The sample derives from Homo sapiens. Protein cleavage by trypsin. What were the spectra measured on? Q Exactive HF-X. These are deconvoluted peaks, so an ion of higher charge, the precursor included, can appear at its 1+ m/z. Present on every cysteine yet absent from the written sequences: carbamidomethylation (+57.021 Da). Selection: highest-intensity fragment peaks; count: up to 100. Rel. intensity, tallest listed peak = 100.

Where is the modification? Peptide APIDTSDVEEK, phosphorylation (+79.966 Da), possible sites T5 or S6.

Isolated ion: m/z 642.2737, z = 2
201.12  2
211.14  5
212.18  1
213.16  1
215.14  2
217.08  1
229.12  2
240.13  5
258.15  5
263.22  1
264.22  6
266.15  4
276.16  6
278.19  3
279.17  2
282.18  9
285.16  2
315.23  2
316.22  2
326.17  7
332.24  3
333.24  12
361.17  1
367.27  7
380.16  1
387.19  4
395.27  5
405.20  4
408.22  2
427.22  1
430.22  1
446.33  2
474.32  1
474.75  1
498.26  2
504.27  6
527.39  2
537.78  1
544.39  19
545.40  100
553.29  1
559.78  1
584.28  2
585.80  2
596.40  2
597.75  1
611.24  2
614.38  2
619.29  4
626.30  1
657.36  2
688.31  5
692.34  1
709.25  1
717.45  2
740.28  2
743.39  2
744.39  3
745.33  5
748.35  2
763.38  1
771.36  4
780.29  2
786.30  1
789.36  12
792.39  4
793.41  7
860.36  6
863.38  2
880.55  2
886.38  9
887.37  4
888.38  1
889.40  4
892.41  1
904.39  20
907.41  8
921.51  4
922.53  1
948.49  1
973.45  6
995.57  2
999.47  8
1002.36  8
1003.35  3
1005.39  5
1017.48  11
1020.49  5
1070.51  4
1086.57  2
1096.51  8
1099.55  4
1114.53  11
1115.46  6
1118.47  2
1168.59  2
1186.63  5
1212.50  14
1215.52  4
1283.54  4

The modification is located at S6, i.e. APIDTS(ph)DVEEK. The signal assigned to b5 at 498.26 and y6 at 786.30 is compatible with S6 and not with T5.

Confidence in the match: confident
Peak identities: 904.39 y8-H3PO4 | 1212.50 y10 | 789.36 y7-H3PO4 | 1017.48 y9-H3PO4 | 1114.53 y10-H3PO4 | 282.18 b3 | 1002.36 y8 | 326.17 PID internal | 1115.46 y9 | 504.27 y4 | 276.16 y2 | 688.31 y6-H3PO4 | 258.15 y2-H2O | 387.19 y3-H2O | 619.29 y5 | 405.20 y3 | 1283.54 precursor | 780.29 b7 | 498.26 b5 | 427.22 PIDT internal | 786.30 y6 | 597.75 y10-H2O^2 | 709.25 PIDTS(ph)D internal